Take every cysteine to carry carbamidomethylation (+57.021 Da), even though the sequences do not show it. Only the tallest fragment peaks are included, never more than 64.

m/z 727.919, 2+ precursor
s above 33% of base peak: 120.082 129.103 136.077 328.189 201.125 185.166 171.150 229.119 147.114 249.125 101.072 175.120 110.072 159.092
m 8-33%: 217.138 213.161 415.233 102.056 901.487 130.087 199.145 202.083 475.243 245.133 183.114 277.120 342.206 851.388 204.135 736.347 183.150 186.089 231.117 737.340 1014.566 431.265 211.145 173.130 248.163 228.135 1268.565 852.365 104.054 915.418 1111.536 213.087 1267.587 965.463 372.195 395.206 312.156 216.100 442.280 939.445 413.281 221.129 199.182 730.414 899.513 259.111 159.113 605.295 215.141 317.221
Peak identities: 147.114 is y1 +K, 204.135 is y2 +G, 317.221 is y3 +L, 431.265 is y4 +N, 901.487 is y9, 1014.566 is y10 +I, 213.161 is b2 +LV, 328.189 is b3 +D, 129.103 is y1-18, 130.087 is y1-17, 185.166 is a2
Peptide candidates: {"LVDLINDGAINLGK": 0.98}
Theoretical neutral mass: 1453.8140 Da | Cleavages seen: 8 of 13 | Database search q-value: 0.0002 | Organism: Candida albicans | Neutral mass: 1453.823 Da | Stretches of unproven order: L1-V2, N6-I10

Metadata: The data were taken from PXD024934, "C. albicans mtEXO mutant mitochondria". Sampled organism(s): Candida albicans. Isolated mitochondria; filter-aided sample preparation with trypsin digestion on 30 kDa spin filters; LC-MS/MS on an LTQ Orbitrap Elite. Sample conditions: material: isolated mitochondria; extract: FASP trypsin digest. enzyme=trypsin. The peptide ions were fragmented by HCD; the mass spectrometer was LTQ Orbitrap Elite.